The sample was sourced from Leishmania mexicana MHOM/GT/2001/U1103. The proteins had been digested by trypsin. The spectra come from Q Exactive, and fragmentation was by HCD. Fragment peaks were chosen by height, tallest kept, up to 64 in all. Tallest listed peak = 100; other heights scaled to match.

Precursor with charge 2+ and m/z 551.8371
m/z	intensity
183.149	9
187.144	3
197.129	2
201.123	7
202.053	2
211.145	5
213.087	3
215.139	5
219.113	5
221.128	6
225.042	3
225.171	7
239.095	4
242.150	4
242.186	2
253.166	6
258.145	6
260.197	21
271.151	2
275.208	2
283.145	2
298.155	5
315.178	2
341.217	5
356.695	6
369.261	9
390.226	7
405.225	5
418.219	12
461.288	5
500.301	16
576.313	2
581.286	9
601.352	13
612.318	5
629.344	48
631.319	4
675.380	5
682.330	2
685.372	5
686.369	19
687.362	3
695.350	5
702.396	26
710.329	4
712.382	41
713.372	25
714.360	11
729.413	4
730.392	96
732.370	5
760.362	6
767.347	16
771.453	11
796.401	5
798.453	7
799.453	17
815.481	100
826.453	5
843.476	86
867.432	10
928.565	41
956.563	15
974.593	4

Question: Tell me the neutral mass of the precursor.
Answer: Multiplying (m/z − 1.00728) by 2 gives a neutral mass of 1101.660 Da.

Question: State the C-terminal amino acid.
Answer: Residue: lysine (K).

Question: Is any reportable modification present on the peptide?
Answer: No reportable modification.

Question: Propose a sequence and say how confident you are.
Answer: RLVMETLIK
Confidence: high
Other candidates: none

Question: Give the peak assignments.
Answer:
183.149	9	?
187.144	3	int TL-CO
197.129	2	int TL-H2O
201.123	7	?
202.053	2	?
211.145	5	?
213.087	3	?
215.139	5	int TL
219.113	5	?
221.128	6	?
225.042	3	?
225.171	7	?
239.095	4	?
242.150	4	?
242.186	2	y2-H2O
253.166	6	b2-NH3
258.145	6	?
260.197	21	y2
271.151	2	?
275.208	2	?
283.145	2	?
298.155	5	?
315.178	2	b5^2+
341.217	5	?
356.695	6	b6-H2O^2+
369.261	9	b3
390.226	7	?
405.225	5	?
418.219	12	?
461.288	5	?
500.301	16	b4
576.313	2	?
581.286	9	?
601.352	13	a5
612.318	5	b5-NH3
629.344	48	b5
631.319	4	?
675.380	5	?
682.330	2	?
685.372	5	?
686.369	19	?
687.362	3	?
695.350	5	?
702.396	26	a6
710.329	4	?
712.382	41	b6-H2O
713.372	25	b6-NH3
714.360	11	?
729.413	4	?
730.392	96	b6
732.370	5	?
760.362	6	?
767.347	16	?
771.453	11	?
796.401	5	?
798.453	7	?
799.453	17	?
815.481	100	a7
826.453	5	b7-NH3
843.476	86	b7
867.432	10	?
928.565	41	a8
956.563	15	b8
974.593	4	?

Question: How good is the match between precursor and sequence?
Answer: Calculated m/z 551.8363 implies an error of +1.5 ppm.